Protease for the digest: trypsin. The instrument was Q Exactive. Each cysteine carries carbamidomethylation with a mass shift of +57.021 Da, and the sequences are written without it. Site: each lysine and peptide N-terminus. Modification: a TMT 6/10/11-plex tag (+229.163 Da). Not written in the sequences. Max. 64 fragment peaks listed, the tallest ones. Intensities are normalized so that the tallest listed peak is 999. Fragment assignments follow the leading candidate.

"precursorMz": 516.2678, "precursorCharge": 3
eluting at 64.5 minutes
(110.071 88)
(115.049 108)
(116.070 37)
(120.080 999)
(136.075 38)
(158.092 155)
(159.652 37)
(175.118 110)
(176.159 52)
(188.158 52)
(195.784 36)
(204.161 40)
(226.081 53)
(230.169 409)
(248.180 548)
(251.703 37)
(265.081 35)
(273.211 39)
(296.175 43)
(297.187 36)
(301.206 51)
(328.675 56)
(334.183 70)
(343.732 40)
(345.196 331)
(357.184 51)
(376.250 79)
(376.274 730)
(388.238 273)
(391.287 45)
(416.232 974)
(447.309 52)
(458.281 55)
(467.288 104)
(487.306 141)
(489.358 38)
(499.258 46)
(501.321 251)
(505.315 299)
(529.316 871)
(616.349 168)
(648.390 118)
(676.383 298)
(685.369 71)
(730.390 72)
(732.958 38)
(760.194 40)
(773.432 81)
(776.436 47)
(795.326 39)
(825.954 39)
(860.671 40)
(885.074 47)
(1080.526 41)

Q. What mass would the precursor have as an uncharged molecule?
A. A neutral mass of 1545.782 Da follows from (m/z − 1.00728) × 3.

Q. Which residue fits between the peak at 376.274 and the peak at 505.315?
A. The step is 129.041; glutamate (E) has residue mass 129.043 and matches it.

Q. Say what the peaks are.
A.
  376.274 y1 +K
  505.315 y2 +E
  345.196 b1 +D
  416.232 b2 +A
  529.316 b3 +L
  676.383 b4 +F
  487.306 y2-H2O
  616.349 y3-NH3
  773.432 y5-H3PO4
  388.238 a2
  501.321 a3
  648.390 a4
  120.080 immonium F
  230.169 intact tag

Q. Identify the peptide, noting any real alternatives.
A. DALFAS[Phospho]QEK - secure

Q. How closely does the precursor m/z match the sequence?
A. The theoretical value, m/z 516.2688, yields a relative error of -1.9 ppm.

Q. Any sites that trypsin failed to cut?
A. No site was missed.

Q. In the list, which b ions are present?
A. b1, b2, b3 and b4.